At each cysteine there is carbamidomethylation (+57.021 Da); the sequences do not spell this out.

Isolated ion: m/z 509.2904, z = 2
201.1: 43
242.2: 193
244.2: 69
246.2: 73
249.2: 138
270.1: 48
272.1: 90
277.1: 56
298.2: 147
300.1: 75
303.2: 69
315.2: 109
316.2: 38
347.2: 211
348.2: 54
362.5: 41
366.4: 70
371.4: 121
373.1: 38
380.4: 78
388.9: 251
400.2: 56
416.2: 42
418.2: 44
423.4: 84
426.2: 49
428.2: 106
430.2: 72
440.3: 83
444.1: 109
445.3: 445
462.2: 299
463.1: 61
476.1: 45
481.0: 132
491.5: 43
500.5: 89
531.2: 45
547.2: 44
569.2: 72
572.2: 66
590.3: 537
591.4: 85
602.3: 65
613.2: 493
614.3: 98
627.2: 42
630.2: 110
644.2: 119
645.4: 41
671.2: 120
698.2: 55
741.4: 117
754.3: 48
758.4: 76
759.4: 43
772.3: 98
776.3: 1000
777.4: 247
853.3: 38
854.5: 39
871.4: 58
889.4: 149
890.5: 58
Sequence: GAIWKDTVK
Probability: 99%
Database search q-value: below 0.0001
Protein match: Uncharacterized oxidoreductase YkwC (ykwC, O34948)
Species: Bacillus subtilis
Residues whose order the peaks leave open: V8-K9
Matched peaks:
242.2: b3
246.2: y2
347.2: y3
388.9: y6++
400.2: a4
428.2: b4
445.3: y7++
462.2: y4
463.1: y4 M+1
481.0: y8++
500.5: p-H2O++
572.2: y5-H2O
590.3: y5
591.4: y5 M+1
671.2: b6
754.3: b7-H2O
758.4: y6-H2O
772.3: b7
776.3: y6
777.4: y6 M+1
853.3: b8-H2O
889.4: y7
890.5: y7 M+1

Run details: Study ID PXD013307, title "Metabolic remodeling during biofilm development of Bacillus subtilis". Sample source (organism): Bacillus subtilis subsp. subtilis NCIB 3610 = ATCC 6051 = DSM 10. The sample: strain: NCIB 3610; material: pellicle biofilm cells; time: 32 h. The peptides result from digestion with trypsin. Fragmentation | HCD. The fragment scans are low resolution (about ±0.5 m/z).